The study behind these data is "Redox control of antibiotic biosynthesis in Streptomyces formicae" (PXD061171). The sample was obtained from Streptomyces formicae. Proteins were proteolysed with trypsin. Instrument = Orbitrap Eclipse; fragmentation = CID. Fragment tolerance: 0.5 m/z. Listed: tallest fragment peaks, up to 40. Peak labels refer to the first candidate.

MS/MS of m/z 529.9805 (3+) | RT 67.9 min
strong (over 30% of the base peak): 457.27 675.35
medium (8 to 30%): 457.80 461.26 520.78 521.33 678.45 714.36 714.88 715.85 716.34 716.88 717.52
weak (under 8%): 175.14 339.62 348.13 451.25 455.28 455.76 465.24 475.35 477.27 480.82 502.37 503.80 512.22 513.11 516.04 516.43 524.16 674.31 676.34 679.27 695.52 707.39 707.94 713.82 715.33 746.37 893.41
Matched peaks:
175.14 → y1
695.52 → y6
457.27 → y8++
675.35 → b4
746.37 → b5
893.41 → b6
707.39 → b11++
678.45 → y6-NH3
461.26 → a2
676.34 → b4 isotope
679.27 → y6-NH3 isotope
Peptide: (tmtpro)-ALADAFPGRPLR [0.90]
Calculated mass: 1586.9218 Da | Intensity explained: 54% | Cleavages seen: 4 of 11 | Protein: glucarate dehydratase (KY5_2660c, A0A291Q806) | Location: 214-225 | Protein's organism: Streptomyces formicae | Measured neutral mass: 1586.920 Da